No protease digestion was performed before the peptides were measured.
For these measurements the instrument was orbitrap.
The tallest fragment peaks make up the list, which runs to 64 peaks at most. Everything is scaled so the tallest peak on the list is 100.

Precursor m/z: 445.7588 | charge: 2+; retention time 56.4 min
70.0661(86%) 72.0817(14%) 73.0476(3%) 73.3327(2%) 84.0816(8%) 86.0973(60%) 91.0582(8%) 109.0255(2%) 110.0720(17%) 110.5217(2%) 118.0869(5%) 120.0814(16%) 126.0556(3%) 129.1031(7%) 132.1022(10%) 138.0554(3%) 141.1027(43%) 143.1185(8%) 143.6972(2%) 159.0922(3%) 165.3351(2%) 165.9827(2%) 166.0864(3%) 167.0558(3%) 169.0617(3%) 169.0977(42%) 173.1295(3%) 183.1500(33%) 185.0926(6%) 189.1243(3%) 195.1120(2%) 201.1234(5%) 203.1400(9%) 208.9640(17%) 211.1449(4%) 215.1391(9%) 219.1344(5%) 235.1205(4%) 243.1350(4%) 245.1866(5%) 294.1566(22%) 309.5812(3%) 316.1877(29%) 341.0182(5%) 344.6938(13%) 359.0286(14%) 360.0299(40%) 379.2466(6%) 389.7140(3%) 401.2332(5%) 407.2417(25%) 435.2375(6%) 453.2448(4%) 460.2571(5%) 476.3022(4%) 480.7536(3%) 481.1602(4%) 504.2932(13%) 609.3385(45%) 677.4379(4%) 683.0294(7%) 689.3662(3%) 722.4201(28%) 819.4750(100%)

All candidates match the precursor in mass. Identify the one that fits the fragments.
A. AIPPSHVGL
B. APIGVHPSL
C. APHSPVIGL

B, APIGVHPSL. Number of matched b and y ions: 4 for A, 8 for B and 5 for C.

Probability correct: 0.99
Peak identities:
- y8, 819.4750
- immonium P, 70.0661
- immonium L/I, 86.0973
- y6, 609.3385
- a2, 141.1027
- b2, 169.0977
- PI-CO internal, 183.1500
- y3, 316.1877
- y7, 722.4201
- IGVH internal, 407.2417
- GVH internal, 294.1566
- immonium H, 110.0720
- immonium V, 72.0817
- PIGVH internal, 504.2932
- y1, 132.1022
- y4-H2O, 435.2375
- PS internal, 185.0926
- y2, 219.1344
- y2-H2O, 201.1234
- y8-H2O^2, 401.2332
- PI internal, 211.1449
- HP internal, 235.1205
- y4, 453.2448